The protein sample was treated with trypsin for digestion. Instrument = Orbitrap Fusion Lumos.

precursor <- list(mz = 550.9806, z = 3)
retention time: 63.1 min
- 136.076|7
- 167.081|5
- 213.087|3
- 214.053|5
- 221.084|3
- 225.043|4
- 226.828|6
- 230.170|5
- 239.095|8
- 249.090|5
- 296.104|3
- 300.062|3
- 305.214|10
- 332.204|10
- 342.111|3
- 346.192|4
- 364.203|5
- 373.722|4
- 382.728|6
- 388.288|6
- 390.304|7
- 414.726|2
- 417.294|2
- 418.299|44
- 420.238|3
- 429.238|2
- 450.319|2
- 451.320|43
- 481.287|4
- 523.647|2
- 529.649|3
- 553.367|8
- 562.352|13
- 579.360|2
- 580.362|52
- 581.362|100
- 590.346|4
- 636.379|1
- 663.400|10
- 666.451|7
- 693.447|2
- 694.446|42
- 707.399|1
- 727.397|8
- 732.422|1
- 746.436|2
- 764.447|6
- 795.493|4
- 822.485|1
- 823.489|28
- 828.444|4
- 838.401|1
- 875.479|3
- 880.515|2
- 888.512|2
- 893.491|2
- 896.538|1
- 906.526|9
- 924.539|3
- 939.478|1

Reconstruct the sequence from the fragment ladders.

Converting the precursor at m/z 550.9806 (3+) to neutral mass gives 1649.920 Da.

Beginning at water plus a proton (19.018), read the y ions from the C-terminus:
y1 451.320: +432.302 = K(+304.21)
y2 580.362: +129.042 = E
y3 727.397: +147.035 = M(+15.99)
y4 828.444: +101.047 = T
MH+ - last y ion: 822.48 = a gap, not read here

The b-ion series, read from the N-terminus, with a start of 1.007 (one proton):
b1 418.299: +417.292 = L/I with the terminal +304.21
b2 581.362: +163.063 = Y
b3 694.446: +113.084 = L/I
b4 823.489: +129.043 = E
b5 924.539: +101.050 = T
MH+ minus water minus the last b ion: 708.38 = a gap, not read here

Match = (tmtpro)-LYIETM(ox)EK(tmtpro), mass (calc.) = 1649.920 Da. The mass differences alone cannot distinguish L from I.

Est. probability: 99%
Labelled peaks: b2 (581.36) | y2 (580.36) | b1 (418.30) | y1 (451.32) | b3 (694.45) | b4 (823.49) | y2-H2O (562.35) | whole tag (305.21) | y3-CH4SO (663.40) | y3-CH4SO++ (332.20) | b5-H2O (906.53) | a2 (553.37) | y3 (727.40) | a1 (390.30) | a3 (666.45) | imm(Y) (136.08) | y4-CH4SO++ (382.73) | y4-CH4SO (764.45) | int TM(ox) (249.09) | y3++ (364.20) | y4 (828.44) | a4 (795.49) | b5 (924.54) | precursor-CH4SO+++ (529.65) | y4++ (414.73) | y5-CH4SO (893.49) | y5-H2O (939.48) | a5 (896.54)